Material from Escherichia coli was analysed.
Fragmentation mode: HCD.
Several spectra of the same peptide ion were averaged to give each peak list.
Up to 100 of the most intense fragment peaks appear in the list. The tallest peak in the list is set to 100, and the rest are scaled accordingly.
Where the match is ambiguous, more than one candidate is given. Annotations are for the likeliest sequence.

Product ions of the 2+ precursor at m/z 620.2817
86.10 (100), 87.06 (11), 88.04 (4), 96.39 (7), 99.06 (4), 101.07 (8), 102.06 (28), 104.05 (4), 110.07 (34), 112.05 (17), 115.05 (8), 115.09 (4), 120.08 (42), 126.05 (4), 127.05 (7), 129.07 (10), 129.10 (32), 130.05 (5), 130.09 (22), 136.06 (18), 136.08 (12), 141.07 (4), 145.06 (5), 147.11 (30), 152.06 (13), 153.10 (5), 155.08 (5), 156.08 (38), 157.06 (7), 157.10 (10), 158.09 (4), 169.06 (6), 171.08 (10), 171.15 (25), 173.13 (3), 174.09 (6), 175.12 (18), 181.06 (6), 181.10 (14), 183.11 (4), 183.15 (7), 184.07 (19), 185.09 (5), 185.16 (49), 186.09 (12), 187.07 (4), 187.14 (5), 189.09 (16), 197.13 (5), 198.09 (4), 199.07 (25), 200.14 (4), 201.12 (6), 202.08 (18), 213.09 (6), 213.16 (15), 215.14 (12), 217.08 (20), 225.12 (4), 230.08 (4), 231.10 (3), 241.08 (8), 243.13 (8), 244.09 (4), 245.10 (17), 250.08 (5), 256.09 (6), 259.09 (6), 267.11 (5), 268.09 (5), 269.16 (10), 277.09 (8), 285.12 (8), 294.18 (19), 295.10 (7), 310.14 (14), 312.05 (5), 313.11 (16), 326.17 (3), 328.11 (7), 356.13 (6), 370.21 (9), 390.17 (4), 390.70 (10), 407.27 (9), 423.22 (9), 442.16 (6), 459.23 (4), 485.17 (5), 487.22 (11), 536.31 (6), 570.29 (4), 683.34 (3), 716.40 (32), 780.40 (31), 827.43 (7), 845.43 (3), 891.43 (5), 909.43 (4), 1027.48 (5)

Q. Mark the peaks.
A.
- 86.10: imm L/I
- 120.08: imm F
- 716.40: y6-CH4SO
- 129.10: y1-H2O
- 780.40: y6
- 147.11: y1
- 102.06: imm E
- 130.09: y1-NH3
- 184.07: b3-H2O
- 294.18: y2
- 202.08: b3
- 313.11: b4-H2O
- 87.06: a2
- 487.22: internal-PM(+15.99)EL
- 390.70: y6++
- 407.27: y3
- 115.05: b2
- 442.16: b5-H2O
- 174.09: a3
- 536.31: y4
- 891.43: y7-H2O
- 390.17: internal-M(+15.99)EL
- 909.43: y7
- 104.05: imm M
- 845.43: y7-CH4SO
- 683.34: y5

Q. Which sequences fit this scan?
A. GGSEEPM(+15.99)ELFK
Estimated confidence: 0.99
Also possible: none close

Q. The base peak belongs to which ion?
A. The peak at m/z 86.10 is assigned to imm L/I, which represents the immonium ion of leucine or isoleucine.

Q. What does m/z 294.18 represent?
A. The ion y2 gives the peak at m/z 294.18; it corresponds to the last 2 residues (FK), charge 1+.

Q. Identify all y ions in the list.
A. y1, y2, y3, y4, y5, y6 and y7.

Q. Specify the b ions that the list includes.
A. b2 and b3.